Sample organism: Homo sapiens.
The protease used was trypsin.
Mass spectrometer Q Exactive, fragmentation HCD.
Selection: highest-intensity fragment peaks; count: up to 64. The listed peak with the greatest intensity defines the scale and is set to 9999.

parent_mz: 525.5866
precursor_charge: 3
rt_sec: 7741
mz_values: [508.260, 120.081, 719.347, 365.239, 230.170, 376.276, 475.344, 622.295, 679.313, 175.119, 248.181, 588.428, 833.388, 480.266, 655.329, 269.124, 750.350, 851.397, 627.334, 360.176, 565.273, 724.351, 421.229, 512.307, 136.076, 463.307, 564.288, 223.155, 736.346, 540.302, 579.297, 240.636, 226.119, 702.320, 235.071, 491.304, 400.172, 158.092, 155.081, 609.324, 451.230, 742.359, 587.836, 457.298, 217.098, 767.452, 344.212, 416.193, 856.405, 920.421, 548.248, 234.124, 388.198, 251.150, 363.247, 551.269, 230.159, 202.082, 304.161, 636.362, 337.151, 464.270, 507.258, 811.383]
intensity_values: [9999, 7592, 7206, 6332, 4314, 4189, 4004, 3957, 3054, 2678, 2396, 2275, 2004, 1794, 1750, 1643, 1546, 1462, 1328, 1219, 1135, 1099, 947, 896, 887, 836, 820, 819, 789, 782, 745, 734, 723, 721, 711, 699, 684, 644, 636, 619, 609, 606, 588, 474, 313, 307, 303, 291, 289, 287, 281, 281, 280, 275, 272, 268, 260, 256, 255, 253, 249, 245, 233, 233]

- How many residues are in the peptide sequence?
  Length: 11 residues.

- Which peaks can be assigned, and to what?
  175.119 [y1 +R], 304.161 [y2 +E], 451.230 [y3 +F], 226.119 [y3(2+)], 565.273 [y4 +N], 622.295 [y5 +G], 719.347 [y6 +P], 360.176 [y6(2+)], 833.388 [y7 +N], 920.421 [y8 +S], 508.260 [b2 +[TMT6plex]-DY], 655.329 [b3 +F], 742.359 [b4 +S], 856.405 [b5 +N], 158.092 [y1-NH3], 548.248 [y4-NH3], 702.320 [y6-NH3], 724.351 [b4-H2O], 480.266 [a2], 627.334 [a3], 155.081 [internal PG], 202.082 [internal SN], 269.124 [internal NPG], 416.193 [internal PGNF], 120.081 [Imm-F], 136.076 [Imm-Y], 230.170 [whole tag]

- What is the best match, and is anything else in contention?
  [TMT6plex]-DYFSNPGNFER (very high, 99%)